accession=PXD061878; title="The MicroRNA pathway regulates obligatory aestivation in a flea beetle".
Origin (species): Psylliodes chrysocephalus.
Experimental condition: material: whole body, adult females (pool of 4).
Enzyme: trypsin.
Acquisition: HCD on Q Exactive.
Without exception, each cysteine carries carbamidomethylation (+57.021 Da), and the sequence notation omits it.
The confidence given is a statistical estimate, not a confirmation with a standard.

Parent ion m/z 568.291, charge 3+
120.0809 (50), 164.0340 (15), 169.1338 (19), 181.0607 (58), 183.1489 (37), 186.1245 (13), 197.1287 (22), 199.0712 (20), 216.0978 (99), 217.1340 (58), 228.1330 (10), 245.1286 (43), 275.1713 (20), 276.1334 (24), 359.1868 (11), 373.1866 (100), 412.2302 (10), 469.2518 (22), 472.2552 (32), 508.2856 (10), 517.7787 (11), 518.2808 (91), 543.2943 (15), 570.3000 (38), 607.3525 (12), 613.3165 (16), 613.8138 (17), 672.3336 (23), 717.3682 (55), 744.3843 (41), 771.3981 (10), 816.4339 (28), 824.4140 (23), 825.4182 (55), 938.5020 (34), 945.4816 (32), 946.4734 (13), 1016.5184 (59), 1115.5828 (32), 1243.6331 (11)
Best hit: SQPFQVAEVFTGHAGK
Match probability: 0.99
Alternative assignments: n/a
Elemental formula: C77H115N21O23
Monoisotopic mass: 1701.8475 Da
Share of listed intensity explained: 68%
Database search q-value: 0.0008
Source protein: ATP synthase subunit beta (PSYICH_LOCUS10510, A0A9P0GE64)
Location: 455-470
Species: Psylliodes chrysocephalus
Interpreted peaks:
| m/z | ion |
|---|---|
| 373.1866 | int. QPF |
| 216.0978 | b2+ |
| 1016.5184 | y10+ |
| 217.1340 | int. PF-CO |
| 717.3682 | y7+ |
| 120.0809 | imm. F |
| 245.1286 | int. PF |
| 744.3843 | y14++ |
| 570.3000 | y6+ |
| 472.2552 | int. PFQV |
| 945.4816 | y9+ |
| 1115.5828 | y11+ |
| 816.4339 | y8+ |
| 276.1334 | int. FQ |
| 672.3336 | int. PFQVAE |
| 469.2518 | y5+ |
| 275.1713 | y3+ |
| 199.0712 | b2-NH3+ |
| 613.8138 | y12-NH3++ |
| 613.3165 | y12-H2O++ |
| 543.2943 | int. PFQVA |
| 186.1245 | y2-H2O+ |
| 359.1868 | y7++ |
| 1243.6331 | y12+ |
| 228.1330 | int. QV |
| 412.2302 | y4+ |